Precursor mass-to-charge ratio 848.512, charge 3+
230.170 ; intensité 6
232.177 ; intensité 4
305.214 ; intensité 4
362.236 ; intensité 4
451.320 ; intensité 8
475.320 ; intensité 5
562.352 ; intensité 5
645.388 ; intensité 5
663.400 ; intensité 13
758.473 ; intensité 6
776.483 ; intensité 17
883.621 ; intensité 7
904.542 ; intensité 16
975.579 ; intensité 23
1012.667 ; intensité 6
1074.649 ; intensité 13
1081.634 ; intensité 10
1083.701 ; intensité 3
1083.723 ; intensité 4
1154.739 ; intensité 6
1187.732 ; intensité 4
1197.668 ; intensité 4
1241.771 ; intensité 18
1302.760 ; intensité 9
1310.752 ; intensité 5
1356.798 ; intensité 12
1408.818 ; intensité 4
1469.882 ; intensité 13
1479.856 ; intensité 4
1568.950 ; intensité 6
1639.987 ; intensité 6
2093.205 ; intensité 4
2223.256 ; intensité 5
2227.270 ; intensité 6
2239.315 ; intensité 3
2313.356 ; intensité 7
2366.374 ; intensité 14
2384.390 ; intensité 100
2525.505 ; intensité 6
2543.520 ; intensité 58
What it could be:
- [+304.2071]-GLSTLQAVLDSAAEK[+304.2071]K[+304.2071], probability 0.99
PTMs: a TMTpro tag on the N-terminus, a TMTpro tag on K15 and a TMTpro tag on K16
Molecular formula: C94[13C]21H198N22[15N]6O34
Theoretical neutral mass: 2542.5152 Da
Explained intensity: 60%
Bonds covered: 15 of 15
Protein's organism: Rattus norvegicus
Residues the ladder does not order: none
Fragment ions:
451.320  y1
883.621  y2
1012.667  y3
1083.701  y4
1154.739  y5
1241.771  y6
1356.798  y7
1469.882  y8
1568.950  y9
1639.987  y10
362.236  b1
475.320  b2
562.352  b3
663.400  b4
776.483  b5
904.542  b6
975.579  b7
1074.649  b8
1187.732  b9
1302.760  b10
2093.205  b15
645.388  b4-H2O
758.473  b5-H2O
2543.520  prec
305.214  intact tag

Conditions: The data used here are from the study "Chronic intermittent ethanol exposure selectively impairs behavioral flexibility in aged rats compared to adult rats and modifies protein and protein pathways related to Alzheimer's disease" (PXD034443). The sample was sourced from Rattus norvegicus. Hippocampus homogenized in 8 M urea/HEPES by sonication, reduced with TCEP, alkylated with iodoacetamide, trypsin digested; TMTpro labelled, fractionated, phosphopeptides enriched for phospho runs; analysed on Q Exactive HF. Recorded for this sample: material: hippocampus; time: aged (70 weeks old at start); tmt mix: ethanol gavage and water gavage rats; fraction: 18. Proteolysis was carried out with trypsin. MS instrument: Q Exactive HF.